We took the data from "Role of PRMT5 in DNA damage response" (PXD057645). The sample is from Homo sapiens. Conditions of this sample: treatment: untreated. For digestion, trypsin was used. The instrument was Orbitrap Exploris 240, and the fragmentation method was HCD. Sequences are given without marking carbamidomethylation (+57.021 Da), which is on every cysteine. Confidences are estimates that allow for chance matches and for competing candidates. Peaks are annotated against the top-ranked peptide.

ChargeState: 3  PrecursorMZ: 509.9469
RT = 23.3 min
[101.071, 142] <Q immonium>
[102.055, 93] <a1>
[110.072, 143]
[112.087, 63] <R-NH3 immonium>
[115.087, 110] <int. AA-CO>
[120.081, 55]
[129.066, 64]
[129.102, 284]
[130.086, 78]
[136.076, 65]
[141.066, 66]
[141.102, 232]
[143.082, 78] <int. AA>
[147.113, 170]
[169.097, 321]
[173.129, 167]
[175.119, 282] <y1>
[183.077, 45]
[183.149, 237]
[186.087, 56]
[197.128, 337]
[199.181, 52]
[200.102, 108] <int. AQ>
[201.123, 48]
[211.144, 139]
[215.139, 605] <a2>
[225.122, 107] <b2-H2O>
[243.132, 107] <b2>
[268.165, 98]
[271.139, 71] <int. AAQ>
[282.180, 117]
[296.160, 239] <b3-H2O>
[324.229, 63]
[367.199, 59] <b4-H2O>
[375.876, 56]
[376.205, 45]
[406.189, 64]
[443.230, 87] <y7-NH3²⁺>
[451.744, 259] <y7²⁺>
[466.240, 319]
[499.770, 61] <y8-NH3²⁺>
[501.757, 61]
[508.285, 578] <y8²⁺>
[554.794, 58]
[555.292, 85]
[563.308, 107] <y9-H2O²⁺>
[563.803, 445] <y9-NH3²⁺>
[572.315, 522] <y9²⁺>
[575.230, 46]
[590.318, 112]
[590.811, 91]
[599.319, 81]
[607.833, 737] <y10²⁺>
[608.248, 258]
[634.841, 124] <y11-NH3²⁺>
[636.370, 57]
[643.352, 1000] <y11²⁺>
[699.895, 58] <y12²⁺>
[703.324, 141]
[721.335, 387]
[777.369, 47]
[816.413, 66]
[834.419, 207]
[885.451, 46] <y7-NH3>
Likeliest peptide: ELAAQLNEEAKRR
Assignment confidence: 0.99
Elemental formula: C63H110N22O22; Calculated monoisotopic mass: 1526.8165 Da; Error: +1.5 ppm; Backbone bonds with an ion: 7 of 12; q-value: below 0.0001; Taxon: Homo sapiens; Observed mass: 1526.819 Da; Order taken from the database: N7-R12